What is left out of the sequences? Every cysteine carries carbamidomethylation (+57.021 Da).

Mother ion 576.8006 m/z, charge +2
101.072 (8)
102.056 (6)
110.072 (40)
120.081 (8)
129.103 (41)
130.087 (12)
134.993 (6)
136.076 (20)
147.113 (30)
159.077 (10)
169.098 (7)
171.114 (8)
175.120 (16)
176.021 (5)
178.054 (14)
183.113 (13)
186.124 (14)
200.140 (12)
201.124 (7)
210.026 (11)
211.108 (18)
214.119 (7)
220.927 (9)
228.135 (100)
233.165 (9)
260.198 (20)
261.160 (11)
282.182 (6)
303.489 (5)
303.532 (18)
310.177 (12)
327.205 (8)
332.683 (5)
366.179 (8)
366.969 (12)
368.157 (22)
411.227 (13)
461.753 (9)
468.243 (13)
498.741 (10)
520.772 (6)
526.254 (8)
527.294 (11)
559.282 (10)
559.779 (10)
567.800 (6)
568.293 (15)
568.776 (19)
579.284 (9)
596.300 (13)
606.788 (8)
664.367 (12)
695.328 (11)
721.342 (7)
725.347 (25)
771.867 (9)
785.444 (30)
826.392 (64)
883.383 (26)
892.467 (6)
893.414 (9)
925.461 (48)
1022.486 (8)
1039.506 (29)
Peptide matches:
1. INVTEQGTYK: almost certain
Precursor mass error: +3.8 ppm
Explained intensity: 56%
Bonds covered: 9 of 9
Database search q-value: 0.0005
Protein: NEW3 domain-containing protein (KB449_10520, A0ABT6THH6)
Order not shown by the fragments: none
Fragment matches: imm. Q = 101.07, imm. E = 102.06, y1-H2O = 129.10, y1-NH3 = 130.09, imm. Y = 136.08, y1 = 147.11, GT internal = 159.08, VT-H2O internal = 183.11, NV-CO internal = 186.12, a2 = 200.14, VT internal = 201.12, b2-NH3 = 211.11, NV internal = 214.12, b2 = 228.14, y2 = 310.18, b3 = 327.21, y3 = 411.23, y4 = 468.24, parent-H2O²⁺ = 567.80, parent-NH3²⁺ = 568.29, y5-NH3 = 579.28, y5 = 596.30, y6 = 725.35, y7 = 826.39, y8 = 925.46, y9-NH3 = 1022.49, y9 = 1039.51

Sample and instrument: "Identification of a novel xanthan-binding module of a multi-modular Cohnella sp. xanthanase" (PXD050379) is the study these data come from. Species sampled: Cohnella sp. Experimental condition: strain: 56 VKM B-36720; genome: JAZDQE000000000; material: culture supernatant (secretome); extract: in-gel tryptic digest. Digest: trypsin. Fragmentation was carried out by HCD, with Q Exactive HF as the instrument.